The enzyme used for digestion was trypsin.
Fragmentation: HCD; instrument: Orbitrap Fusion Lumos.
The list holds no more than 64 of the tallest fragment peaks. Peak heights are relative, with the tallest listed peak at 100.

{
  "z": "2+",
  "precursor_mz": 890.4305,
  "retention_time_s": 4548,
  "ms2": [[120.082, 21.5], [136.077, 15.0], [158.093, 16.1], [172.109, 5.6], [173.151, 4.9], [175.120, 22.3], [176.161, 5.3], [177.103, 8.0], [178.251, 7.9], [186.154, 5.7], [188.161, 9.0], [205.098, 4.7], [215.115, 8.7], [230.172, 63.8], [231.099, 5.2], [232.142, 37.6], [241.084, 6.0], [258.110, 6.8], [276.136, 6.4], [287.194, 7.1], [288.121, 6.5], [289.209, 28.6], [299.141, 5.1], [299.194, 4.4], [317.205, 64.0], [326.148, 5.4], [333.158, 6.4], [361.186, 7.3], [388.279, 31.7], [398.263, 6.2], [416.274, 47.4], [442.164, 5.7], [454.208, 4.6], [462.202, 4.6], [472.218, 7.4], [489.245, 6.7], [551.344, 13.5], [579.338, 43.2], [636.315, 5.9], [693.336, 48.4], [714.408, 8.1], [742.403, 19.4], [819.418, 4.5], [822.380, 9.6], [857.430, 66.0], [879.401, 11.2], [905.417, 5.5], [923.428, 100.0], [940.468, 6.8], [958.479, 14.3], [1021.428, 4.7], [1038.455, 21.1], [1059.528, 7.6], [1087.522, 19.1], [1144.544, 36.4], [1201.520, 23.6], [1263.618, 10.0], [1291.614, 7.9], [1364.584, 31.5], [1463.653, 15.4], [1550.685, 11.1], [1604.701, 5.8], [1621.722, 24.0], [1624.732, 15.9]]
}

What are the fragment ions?
y1	175.120
y2	232.142
y3	361.186
y4	489.245
y5	636.315
y6	693.336
y7	822.380
y8	923.428
y9	1038.455
y10	1201.520
y11	1364.584
y12	1463.653
b1	317.205
b2	416.274
b3	579.338
b4	742.403
b5	857.430
b6	958.479
b7	1087.522
b8	1144.544
b9	1291.614
y1-NH3	158.093
y2-NH3	215.115
y4-NH3	472.218
y8-H2O	905.417
y9-NH3	1021.428
b2-H2O	398.263
b6-H2O	940.468
a1	289.209
a2	388.279
a3	551.344
a4	714.408
a7	1059.528
a9	1263.618
internal GF-CO	177.103
internal GF	205.098
internal TE	231.099
internal QE	258.110
internal FQ	276.136
internal TEG	288.121
internal GFQ	333.158
internal YYD	442.164
internal EGFQ	462.202
immonium F	120.082
immonium Y	136.077
intact tag	230.172

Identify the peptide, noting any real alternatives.
(+229.16)-SVYYDTEGFQEGR
Match probability: 99%
Not ruled out: n/a

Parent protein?
Histone deacetylase superfamily (Dhaf_2733, B8FWE7), residues 349 to 361.